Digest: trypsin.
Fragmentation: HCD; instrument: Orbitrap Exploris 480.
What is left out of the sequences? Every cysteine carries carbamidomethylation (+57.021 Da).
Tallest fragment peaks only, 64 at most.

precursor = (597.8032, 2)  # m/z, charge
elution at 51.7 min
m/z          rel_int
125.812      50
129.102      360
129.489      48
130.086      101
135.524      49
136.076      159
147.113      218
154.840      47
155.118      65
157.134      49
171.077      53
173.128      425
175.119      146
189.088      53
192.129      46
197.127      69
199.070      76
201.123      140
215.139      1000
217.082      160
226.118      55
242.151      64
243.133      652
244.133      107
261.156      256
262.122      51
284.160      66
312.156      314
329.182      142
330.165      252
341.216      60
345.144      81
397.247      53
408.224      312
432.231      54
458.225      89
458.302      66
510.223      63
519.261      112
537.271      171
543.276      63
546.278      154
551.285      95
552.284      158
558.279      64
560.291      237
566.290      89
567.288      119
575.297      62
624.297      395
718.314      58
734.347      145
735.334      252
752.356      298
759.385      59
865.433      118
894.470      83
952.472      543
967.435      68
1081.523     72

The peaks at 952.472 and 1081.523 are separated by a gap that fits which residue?
A difference of 129.051 is observed; it matches glutamate (E), residue mass 129.043.

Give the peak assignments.
- y1 +K, 147.113
- y2 +N, 261.156
- y3 +F, 408.224
- y4 +E, 537.271
- y5 +S, 624.297
- y6 +Q, 752.356
- y7 +I, 865.433
- y8 +S, 952.472
- y9 +E, 1081.523
- b2 +LE, 243.133
- b3 +S, 330.165
- y1-18, 129.102
- y1-17, 130.086
- y4-18, 519.261
- y6-18, 734.347
- y6-17, 735.334
- b3-18, 312.156
- a2, 215.139
- internal SI-28, 173.128
- internal ES-28, 189.088
- internal ES-18, 199.070
- internal SI, 201.123
- internal ES, 217.082
- internal IQ, 242.151
- internal SIQ, 329.182
- internal ESIQ, 458.225

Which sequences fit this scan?
LESIQSEFNK (high, 99%)